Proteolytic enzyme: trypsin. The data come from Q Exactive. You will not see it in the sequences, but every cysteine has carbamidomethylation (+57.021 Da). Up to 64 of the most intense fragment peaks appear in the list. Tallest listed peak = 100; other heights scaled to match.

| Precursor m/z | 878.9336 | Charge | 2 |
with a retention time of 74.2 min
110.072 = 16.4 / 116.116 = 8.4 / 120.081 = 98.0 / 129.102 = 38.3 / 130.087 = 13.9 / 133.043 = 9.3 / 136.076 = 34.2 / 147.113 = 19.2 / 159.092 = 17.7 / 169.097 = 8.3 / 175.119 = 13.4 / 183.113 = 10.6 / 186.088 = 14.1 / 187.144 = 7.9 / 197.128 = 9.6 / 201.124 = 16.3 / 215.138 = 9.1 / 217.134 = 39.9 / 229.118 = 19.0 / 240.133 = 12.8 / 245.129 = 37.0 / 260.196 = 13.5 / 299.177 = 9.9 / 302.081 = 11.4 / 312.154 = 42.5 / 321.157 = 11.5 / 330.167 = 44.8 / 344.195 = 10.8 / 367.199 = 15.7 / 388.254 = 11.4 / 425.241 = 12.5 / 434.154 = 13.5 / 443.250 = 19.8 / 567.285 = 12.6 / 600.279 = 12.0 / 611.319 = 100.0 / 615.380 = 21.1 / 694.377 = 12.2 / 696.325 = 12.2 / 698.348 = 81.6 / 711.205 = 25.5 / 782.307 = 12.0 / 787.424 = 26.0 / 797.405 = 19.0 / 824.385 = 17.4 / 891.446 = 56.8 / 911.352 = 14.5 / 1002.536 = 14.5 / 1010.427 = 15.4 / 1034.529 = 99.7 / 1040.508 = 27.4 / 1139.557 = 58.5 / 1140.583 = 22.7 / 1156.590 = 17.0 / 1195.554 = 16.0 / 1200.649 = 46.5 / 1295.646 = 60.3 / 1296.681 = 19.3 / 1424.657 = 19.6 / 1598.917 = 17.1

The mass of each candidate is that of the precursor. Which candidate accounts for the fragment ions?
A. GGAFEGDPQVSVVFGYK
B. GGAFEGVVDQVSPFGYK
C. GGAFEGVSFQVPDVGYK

B, namely GGAFEGVVDQVSPFGYK. The number of matched b and y ions is 4 for A, 9 for B and 5 for C.

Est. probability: 99%
Ion assignments: 120.081 Imm-F, 129.102 y1-H2O, 130.087 y1-NH3, 136.076 Imm-Y, 147.113 y1, 186.088 b3, 367.199 y3, 600.279 b7-H2O, 611.319 y5, 698.348 y6, 797.405 y7, 1040.508 y9, 1139.557 y10, 1295.646 y12
Probably mixed in: LDTLLAQTLGNNIQIK/2 at m/z 878.00, with 229.118 b2, 260.196 y2, 330.167 b3, 388.254 y3, 443.250 b4, 615.380 y5